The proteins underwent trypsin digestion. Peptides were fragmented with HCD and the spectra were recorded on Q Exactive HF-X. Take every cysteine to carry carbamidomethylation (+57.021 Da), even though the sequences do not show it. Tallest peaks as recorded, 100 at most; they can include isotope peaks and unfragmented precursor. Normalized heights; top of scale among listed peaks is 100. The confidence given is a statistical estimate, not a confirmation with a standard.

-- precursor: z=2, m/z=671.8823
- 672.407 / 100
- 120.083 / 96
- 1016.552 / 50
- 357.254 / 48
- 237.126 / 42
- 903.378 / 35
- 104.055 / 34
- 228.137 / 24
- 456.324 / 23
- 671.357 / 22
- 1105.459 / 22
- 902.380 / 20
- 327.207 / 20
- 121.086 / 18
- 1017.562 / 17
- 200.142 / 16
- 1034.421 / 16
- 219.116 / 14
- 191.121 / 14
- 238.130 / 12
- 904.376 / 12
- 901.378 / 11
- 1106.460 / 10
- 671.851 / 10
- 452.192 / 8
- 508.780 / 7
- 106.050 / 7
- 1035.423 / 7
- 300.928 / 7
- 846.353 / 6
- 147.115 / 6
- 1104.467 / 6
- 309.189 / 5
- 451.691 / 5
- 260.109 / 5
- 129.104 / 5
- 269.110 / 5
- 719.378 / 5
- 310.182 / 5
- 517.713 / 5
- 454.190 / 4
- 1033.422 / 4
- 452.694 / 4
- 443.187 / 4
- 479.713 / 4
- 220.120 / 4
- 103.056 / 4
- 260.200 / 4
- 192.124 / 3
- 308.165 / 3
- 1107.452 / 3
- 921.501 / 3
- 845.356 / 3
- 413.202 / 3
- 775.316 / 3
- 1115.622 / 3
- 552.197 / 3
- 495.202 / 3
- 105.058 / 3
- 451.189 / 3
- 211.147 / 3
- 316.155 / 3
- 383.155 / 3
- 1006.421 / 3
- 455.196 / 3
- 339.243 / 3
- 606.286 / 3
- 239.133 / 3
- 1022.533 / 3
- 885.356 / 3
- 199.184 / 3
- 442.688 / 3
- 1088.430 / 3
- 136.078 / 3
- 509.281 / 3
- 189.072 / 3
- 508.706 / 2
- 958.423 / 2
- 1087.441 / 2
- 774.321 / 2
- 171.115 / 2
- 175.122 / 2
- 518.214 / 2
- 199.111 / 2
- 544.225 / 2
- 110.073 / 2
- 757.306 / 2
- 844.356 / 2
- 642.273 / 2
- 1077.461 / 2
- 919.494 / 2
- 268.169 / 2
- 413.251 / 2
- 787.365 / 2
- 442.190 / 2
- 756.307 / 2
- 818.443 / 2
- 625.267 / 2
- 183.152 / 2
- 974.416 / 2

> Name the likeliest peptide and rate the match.
NLVPTVIEQSSR
Match confidence: 99%

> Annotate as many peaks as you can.
  175.12 y1
  719.38 y6
  818.44 y7
  919.49 y8
  1016.55 y9
  508.78 y9^2
  1115.62 y10
  228.14 b2
  327.21 b3
  310.18 b3-NH3
  200.14 a2
  509.28 y9^2 M+1
  1017.56 y9 M+1

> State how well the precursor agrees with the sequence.
The calculated m/z comes out at 671.8699, for an error of +18.5 ppm.

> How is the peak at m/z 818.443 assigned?
Identity of m/z 818.443: y7 - the last 7 residues (VIEQSSR), charge 1+.

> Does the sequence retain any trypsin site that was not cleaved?
Zero missed sites.